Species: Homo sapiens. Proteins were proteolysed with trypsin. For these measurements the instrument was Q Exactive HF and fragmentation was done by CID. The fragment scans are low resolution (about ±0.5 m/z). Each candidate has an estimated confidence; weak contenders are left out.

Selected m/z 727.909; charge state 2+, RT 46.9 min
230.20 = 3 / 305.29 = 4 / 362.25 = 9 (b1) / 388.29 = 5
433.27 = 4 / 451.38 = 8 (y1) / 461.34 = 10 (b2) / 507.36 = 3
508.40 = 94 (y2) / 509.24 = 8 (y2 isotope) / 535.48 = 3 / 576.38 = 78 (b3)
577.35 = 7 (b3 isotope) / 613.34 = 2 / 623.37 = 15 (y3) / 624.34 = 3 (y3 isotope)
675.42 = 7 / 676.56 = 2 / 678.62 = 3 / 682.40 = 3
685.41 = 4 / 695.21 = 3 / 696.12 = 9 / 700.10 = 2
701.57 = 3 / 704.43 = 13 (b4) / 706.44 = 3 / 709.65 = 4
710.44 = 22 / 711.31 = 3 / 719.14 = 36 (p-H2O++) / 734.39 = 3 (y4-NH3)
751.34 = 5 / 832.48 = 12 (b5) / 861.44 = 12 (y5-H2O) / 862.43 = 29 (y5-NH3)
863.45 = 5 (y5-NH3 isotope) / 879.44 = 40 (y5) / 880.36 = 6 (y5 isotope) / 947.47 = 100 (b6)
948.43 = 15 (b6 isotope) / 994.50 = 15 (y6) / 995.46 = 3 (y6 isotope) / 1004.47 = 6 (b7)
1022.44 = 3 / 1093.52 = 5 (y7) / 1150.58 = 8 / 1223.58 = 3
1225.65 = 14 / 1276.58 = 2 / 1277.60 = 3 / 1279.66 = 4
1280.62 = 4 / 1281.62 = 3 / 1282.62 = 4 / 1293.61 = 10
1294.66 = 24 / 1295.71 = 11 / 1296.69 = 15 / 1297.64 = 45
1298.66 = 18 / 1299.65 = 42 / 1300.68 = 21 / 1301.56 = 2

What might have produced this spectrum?
[TMTpro]-GVDQQDGK[TMTpro] 99%

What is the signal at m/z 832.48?
It is b5 at m/z 832.48: the first 5 residues (GVDQQ), charge 1+.

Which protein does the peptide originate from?
Caspase-2 (CASP2, P42575), residues 328 to 335.

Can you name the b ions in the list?
b1, b2, b3, b4, b5, b6 and b7.